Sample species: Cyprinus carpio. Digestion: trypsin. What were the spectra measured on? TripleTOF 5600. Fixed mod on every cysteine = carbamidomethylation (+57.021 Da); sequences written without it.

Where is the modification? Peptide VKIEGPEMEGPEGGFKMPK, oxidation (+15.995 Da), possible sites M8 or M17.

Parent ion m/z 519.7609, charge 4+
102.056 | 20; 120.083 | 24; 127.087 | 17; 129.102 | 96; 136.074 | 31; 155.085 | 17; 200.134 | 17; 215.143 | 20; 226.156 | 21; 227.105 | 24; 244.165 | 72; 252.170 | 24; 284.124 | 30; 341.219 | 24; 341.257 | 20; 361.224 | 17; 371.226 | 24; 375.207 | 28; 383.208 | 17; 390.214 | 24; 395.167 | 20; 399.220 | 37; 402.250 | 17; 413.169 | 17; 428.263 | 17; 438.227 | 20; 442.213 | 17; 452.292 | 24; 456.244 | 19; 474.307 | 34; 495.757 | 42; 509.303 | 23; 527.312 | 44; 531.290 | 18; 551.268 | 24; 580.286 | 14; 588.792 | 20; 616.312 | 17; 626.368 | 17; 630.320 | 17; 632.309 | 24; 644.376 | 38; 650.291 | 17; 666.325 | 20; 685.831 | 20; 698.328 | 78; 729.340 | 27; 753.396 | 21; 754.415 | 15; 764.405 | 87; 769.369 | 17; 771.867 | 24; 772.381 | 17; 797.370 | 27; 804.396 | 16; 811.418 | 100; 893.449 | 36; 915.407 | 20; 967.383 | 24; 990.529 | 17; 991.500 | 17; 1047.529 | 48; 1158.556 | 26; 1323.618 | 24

The modified residue is M8: VKIEGPEM[Oxidation]EGPEGGFKMPK. M8, not M17, is consistent with y9++ at 495.757, y7 at 764.405 and y10 at 1047.529.

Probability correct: 0.99
Interpreted peaks: {"immonium E": 102.056, "immonium F": 120.083, "y1-H2O": 129.102, "y2-H2O": 226.156, "y2": 244.165, "int EGP": 284.124, "b3": 341.257, "int KIE": 371.226, "y3": 375.207, "int GGFK": 390.214, "int EGPE": 413.169, "y8-H2O++": 438.227, "b8-NH3++": 442.213, "b4-H2O": 452.292, "y9++": 495.757, "b5-H2O": 509.303, "b5": 527.312, "y11-NH3++": 580.286, "y11++": 588.792, "int PEGGFK": 616.312, "y7": 764.405, "y8": 893.449, "y10": 1047.529, "y11-H2O": 1158.556, "y12": 1323.618}